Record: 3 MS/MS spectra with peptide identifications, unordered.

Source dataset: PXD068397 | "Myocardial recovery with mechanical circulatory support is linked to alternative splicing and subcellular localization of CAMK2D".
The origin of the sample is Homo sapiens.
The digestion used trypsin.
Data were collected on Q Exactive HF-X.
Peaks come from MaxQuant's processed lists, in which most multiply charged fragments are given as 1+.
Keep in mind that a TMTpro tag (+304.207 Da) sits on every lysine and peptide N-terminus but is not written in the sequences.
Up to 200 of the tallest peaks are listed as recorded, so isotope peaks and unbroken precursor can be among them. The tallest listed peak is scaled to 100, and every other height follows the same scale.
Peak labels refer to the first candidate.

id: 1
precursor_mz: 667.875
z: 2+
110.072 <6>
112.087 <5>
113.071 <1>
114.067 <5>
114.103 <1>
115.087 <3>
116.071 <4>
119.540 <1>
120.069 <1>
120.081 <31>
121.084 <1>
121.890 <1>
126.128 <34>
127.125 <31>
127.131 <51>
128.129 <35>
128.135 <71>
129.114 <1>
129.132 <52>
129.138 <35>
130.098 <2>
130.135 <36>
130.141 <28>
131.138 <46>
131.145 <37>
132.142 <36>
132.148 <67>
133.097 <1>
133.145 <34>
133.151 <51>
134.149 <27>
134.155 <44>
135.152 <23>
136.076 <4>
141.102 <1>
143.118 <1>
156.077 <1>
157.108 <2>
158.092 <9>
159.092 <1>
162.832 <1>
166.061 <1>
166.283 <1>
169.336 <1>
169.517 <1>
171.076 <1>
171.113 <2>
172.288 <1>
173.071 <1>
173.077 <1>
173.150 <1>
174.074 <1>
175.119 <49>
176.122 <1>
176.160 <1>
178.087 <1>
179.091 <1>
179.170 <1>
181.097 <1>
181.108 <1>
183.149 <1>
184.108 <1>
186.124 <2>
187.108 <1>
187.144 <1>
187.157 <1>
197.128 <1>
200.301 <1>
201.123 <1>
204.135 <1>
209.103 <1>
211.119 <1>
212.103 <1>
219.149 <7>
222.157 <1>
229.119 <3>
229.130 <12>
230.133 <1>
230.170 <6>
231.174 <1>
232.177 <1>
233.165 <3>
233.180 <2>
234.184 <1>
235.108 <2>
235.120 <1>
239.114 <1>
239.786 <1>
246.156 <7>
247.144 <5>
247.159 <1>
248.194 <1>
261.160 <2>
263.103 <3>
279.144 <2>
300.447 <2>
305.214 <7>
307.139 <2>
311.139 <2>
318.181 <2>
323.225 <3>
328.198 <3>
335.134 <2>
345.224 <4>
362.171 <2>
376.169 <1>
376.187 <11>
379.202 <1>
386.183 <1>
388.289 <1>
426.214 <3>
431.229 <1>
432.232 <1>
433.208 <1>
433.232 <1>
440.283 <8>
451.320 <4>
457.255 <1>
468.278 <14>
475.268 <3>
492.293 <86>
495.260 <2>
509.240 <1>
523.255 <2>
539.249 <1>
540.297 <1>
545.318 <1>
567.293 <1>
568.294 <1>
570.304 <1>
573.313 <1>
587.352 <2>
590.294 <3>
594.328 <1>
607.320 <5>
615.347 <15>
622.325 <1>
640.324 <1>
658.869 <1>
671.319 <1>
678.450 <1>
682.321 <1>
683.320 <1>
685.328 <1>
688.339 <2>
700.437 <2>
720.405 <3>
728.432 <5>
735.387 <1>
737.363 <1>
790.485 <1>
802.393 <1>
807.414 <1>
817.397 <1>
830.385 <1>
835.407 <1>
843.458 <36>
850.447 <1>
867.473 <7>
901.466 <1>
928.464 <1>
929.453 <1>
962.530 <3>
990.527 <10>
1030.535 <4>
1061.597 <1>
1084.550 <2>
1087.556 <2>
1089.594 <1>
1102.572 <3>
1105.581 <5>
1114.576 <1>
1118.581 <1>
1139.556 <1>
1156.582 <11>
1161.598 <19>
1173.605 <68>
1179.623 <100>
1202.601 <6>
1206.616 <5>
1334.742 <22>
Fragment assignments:
  175.12 y1
  246.16 y2
  345.22 y3
  492.29 y4
  607.32 y5
  720.41 y6
  867.47 y7
  468.28 b1
  615.35 b2
  728.43 b3
  843.46 b4
  990.53 b5
  1089.59 b6
  157.11 y1-H2O
  158.09 y1-NH3
  229.13 y2-NH3
  328.20 y3-NH3
  475.27 y4-NH3
  590.29 y5-NH3
  850.45 y7-NH3
  440.28 a1
  587.35 a2
  700.44 a3
  962.53 a5
  1061.60 a6
  658.87 p-H2O(2+)
  1334.74 p
  143.12 int(VA-CO)
  171.11 int(VA)
  201.12 int(ID-CO)
  219.15 int(FV-CO)
  229.12 int(ID)
  233.17 int(FI-CO)
  235.11 int(DF-CO)
  247.14 int(FV)
  261.16 int(FI)
  263.10 int(DF)
  318.18 int(FVA)
  362.17 int(DFV)
  376.19 int(FID)
  433.21 int(DFVA)
  523.26 int(FIDF)
  112.09 imm(R-NH3)
  120.08 imm(F)
  129.11 imm(R)
  136.08 imm(Y)
  305.21 cleaved tag
  126.13 reporter ion
  127.13 reporter ion
  127.13 reporter ion
  128.13 reporter ion
  128.14 reporter ion
  129.13 reporter ion
  129.14 reporter ion
  130.14 reporter ion
  130.14 reporter ion
  131.14 reporter ion
  131.15 reporter ion
  132.14 reporter ion
  132.15 reporter ion
  133.15 reporter ion
  133.15 reporter ion
  134.15 reporter ion
  134.16 reporter ion
  135.15 reporter ion
  121.08 imm(F) iso1
  176.12 y1 iso1
  230.13 y2-NH3 iso1
  247.16 y2 iso1
Likeliest peptide: YFIDFVAR
Match confidence: very high
Runners-up: none

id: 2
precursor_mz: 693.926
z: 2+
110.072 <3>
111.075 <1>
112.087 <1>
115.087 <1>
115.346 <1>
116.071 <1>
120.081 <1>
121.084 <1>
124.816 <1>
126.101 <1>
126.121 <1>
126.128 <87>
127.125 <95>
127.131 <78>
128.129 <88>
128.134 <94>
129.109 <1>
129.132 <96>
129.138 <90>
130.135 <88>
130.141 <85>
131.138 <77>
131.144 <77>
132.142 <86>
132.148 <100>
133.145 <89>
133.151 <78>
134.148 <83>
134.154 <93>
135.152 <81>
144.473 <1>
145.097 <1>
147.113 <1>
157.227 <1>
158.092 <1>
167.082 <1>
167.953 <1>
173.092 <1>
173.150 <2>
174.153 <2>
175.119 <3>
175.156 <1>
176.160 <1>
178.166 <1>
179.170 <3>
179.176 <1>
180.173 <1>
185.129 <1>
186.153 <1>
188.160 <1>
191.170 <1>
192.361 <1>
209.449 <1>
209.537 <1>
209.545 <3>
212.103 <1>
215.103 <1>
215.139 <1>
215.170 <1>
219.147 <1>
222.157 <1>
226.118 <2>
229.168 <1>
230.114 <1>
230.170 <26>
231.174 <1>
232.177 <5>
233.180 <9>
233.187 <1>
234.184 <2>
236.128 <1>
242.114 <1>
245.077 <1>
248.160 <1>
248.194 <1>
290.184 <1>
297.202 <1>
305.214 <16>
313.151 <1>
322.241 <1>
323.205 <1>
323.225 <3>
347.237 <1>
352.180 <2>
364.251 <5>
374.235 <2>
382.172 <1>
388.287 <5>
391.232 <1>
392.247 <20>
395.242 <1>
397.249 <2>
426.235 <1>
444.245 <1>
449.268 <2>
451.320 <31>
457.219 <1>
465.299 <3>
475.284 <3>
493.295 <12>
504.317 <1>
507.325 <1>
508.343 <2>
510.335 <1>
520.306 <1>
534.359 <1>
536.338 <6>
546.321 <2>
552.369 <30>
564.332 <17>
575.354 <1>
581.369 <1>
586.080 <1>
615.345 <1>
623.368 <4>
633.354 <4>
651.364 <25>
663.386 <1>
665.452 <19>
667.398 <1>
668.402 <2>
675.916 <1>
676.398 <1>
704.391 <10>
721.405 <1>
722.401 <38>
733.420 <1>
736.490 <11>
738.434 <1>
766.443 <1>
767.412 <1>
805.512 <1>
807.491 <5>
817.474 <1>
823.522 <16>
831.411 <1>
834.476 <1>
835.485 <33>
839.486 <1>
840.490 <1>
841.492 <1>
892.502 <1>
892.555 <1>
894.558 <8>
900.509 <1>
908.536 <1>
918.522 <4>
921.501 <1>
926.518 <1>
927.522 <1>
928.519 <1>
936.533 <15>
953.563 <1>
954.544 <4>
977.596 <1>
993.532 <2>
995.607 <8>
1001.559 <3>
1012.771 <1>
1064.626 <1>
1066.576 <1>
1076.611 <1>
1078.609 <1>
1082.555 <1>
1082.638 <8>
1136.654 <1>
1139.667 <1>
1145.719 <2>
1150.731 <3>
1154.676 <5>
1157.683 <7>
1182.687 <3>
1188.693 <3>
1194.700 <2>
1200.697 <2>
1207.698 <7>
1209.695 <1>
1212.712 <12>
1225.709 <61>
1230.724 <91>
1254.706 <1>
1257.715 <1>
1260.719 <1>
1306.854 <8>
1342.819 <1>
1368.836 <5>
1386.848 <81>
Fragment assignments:
  451.32 y1
  552.37 y2
  665.45 y3
  736.49 y4
  823.52 y5
  894.56 y6
  995.61 y7
  392.25 b1
  493.30 b2
  564.33 b3
  651.36 b4
  722.40 b5
  835.49 b6
  936.53 b7
  534.36 y2-H2O
  805.51 y5-H2O
  977.60 y7-H2O
  475.28 b2-H2O
  546.32 b3-H2O
  633.35 b4-H2O
  704.39 b5-H2O
  817.47 b6-H2O
  918.52 b7-H2O
  364.25 a1
  465.30 a2
  536.34 a3
  623.37 a4
  807.49 a6
  908.54 a7
  1386.85 p
  145.10 int(TA-CO)
  173.09 int(TA)
  185.13 int(AL)
  212.10 int(ASA-H2O)
  215.14 int(LT)
  230.11 int(ASA)
  305.21 cleaved tag
  126.12 reporter ion
  126.13 reporter ion
  127.13 reporter ion
  127.13 reporter ion
  128.13 reporter ion
  128.13 reporter ion
  129.13 reporter ion
  129.14 reporter ion
  130.14 reporter ion
  130.14 reporter ion
  131.14 reporter ion
  131.14 reporter ion
  132.14 reporter ion
  132.15 reporter ion
  133.15 reporter ion
  133.15 reporter ion
  134.15 reporter ion
  134.15 reporter ion
  135.15 reporter ion
Likeliest peptide: STASALTK
Match confidence: very high
Runners-up: none

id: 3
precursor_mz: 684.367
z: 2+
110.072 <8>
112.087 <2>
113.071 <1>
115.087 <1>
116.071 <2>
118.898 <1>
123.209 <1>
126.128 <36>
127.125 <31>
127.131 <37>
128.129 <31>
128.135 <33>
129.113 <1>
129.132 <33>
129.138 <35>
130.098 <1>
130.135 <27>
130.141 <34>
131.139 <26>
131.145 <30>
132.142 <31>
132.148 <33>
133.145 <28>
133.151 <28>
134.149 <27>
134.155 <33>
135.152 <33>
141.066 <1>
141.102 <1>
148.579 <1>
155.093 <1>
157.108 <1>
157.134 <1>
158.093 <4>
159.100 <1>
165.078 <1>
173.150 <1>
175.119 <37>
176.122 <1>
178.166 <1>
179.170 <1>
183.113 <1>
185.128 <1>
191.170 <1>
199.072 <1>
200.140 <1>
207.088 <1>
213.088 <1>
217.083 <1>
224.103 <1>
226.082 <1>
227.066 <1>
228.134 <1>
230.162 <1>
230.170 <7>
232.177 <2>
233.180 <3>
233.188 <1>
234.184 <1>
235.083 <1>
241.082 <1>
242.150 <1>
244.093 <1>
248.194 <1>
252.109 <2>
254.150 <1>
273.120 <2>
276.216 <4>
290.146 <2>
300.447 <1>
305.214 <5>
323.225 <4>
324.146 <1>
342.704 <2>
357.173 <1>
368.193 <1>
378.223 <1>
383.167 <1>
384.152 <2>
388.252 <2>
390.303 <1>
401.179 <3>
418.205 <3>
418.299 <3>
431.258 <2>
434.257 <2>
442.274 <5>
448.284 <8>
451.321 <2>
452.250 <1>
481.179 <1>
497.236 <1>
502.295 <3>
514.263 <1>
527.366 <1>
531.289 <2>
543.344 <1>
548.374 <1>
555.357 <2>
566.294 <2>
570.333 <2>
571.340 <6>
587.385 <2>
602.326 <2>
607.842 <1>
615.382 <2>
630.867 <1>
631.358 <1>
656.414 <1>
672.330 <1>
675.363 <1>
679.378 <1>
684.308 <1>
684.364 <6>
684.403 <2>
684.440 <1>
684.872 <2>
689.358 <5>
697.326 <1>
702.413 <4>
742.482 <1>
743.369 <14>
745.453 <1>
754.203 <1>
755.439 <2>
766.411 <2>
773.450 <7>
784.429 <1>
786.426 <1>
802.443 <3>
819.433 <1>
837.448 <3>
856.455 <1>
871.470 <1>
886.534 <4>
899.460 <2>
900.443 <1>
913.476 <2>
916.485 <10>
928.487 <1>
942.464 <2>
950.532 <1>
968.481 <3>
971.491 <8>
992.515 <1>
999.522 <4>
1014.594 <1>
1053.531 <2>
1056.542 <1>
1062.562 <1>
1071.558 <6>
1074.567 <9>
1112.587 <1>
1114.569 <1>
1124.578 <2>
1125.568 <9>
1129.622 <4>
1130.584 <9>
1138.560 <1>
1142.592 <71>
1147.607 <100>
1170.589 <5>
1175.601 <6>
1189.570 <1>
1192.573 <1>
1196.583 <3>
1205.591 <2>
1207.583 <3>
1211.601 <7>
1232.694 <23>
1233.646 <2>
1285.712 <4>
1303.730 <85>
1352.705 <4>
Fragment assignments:
  175.12 y1
  290.15 y2
  418.21 y3
  531.29 y4
  602.33 y5
  689.36 y6
  802.44 y7
  916.49 y8
  452.25 b1
  566.29 b2
  679.38 b3
  766.41 b4
  837.45 b5
  950.53 b6
  157.11 y1-H2O
  158.09 y1-NH3
  273.12 y2-NH3
  401.18 y3-NH3
  514.26 y4-NH3
  672.33 y6-NH3
  784.43 y7-H2O
  899.46 y8-NH3
  502.30 b2-CH4SO
  615.38 b3-CH4SO
  702.41 b4-CH4SO
  773.45 b5-CH4SO
  819.43 b5-H2O
  886.53 b6-CH4SO
  1014.59 b7-CH4SO
  1129.62 b8-CH4SO
  1175.60 b8-H2O
  675.36 p-H2O(2+)
  684.36 p(2+)
  112.09 imm(R-NH3)
  129.11 imm(R)
  305.21 cleaved tag
  126.13 reporter ion
  127.13 reporter ion
  127.13 reporter ion
  128.13 reporter ion
  128.14 reporter ion
  129.13 reporter ion
  129.14 reporter ion
  130.14 reporter ion
  130.14 reporter ion
  131.14 reporter ion
  131.15 reporter ion
  132.14 reporter ion
  132.15 reporter ion
  133.15 reporter ion
  133.15 reporter ion
  134.15 reporter ion
  134.16 reporter ion
  135.15 reporter ion
  176.12 y1 iso1
  684.87 p(2+) iso1
Likeliest peptide: M[Oxidation]NLSAIQDR
Match confidence: very high
Runners-up: none